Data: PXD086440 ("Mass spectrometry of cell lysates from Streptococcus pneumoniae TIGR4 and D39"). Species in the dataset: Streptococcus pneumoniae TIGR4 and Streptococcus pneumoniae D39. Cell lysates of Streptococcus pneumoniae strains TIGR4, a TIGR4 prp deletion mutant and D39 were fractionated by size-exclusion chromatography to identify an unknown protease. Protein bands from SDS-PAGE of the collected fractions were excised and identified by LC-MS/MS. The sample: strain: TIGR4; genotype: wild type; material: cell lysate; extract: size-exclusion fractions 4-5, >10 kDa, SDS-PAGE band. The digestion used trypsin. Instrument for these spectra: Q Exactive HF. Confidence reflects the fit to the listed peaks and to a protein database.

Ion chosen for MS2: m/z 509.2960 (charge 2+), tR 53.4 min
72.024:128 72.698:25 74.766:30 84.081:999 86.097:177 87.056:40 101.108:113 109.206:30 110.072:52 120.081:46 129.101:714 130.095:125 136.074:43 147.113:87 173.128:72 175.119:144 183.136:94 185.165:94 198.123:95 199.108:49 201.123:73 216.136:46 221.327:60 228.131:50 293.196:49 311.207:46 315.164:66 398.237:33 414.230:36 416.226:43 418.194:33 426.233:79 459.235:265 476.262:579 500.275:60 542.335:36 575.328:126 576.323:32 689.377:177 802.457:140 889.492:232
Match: KSLNVPGFR
Estimated confidence: 99%
Modified residues: none; Formula: C46H76N14O12; Intensity explained: 65%; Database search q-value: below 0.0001; Species: Streptococcus pneumoniae; Neutral mass: 1016.577 Da; Order not shown by the fragments: P6-F8
Assignments: imm. K-NH3 (84.08) | imm. L/I (86.10) | imm. N (87.06) | a1 (101.11) | imm. F (120.08) | int. SL-CO (173.13) | y1 (175.12) | b2-H2O (198.12) | b2-NH3 (199.11) | int. SL (201.12) | b2 (216.14) | b3-H2O (311.21) | b4-NH3 (426.23) | y4-NH3 (459.24) | y4 (476.26) | b5 (542.34) | y5 (575.33) | y6 (689.38) | y7 (802.46) | y8 (889.49)